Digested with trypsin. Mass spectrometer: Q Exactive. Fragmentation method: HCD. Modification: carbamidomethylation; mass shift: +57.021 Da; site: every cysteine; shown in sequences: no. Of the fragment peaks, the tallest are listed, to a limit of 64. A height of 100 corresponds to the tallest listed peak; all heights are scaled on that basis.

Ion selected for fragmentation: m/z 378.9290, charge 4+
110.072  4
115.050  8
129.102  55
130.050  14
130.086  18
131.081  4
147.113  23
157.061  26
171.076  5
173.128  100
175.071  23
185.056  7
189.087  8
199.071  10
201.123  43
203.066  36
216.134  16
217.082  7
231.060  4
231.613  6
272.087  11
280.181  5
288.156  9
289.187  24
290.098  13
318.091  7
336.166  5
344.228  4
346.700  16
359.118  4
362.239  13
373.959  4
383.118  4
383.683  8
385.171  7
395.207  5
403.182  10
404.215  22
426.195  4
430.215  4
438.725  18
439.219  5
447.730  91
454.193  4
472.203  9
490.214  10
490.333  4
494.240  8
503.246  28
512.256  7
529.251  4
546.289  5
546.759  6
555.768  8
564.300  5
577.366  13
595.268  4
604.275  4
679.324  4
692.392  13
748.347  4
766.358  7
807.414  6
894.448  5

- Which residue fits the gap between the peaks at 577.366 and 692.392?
  The distance between the peaks is 115.026, which fits the residue mass of aspartate (D), 115.027.

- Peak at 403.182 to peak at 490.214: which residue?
  It works out to 87.032, which fits serine (S) (residue mass 87.032).

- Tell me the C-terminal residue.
  Lysine, i.e. K.

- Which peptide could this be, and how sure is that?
  1) SLSDSESDDSKSKK (90%)

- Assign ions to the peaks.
  y1-H2O: 129.102
y1-NH3: 130.086
y1: 147.113
a2: 173.128
SD-CO internal: 175.071
SD-H2O internal: 185.056
SE-CO internal: 189.087
SE-H2O internal: 199.071
b2: 201.123
SD internal: 203.066
SK internal: 216.134
SE internal: 217.082
DD internal: 231.060
SDS-H2O internal: 272.087
y5-H2O++: 280.181
b3: 288.156
y5++: 289.187
SDS internal: 290.098
SDD internal: 318.091
y3-H2O: 344.228
y6++: 346.700
y3: 362.239
b4-H2O: 385.171
y7-H2O++: 395.207
b4: 403.182
y7++: 404.215
y8-H2O++: 438.725
y8-NH3++: 439.219
y8++: 447.730
b5-H2O: 472.203
b5: 490.214
y4: 490.333
y9-H2O++: 503.246
y9++: 512.256
y10-H2O++: 546.759
y10++: 555.768
y5: 577.366
y11-H2O++: 604.275
y6: 692.392
y7: 807.414
y8: 894.448

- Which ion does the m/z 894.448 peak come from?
  m/z 894.448 is assigned as y8, that is, the last 8 residues (SDDSKSKK), charge 1+.

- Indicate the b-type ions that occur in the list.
  b2, b3, b4 and b5.

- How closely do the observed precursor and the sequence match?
  Theoretical m/z = 378.9311, thus error = -5.4 ppm.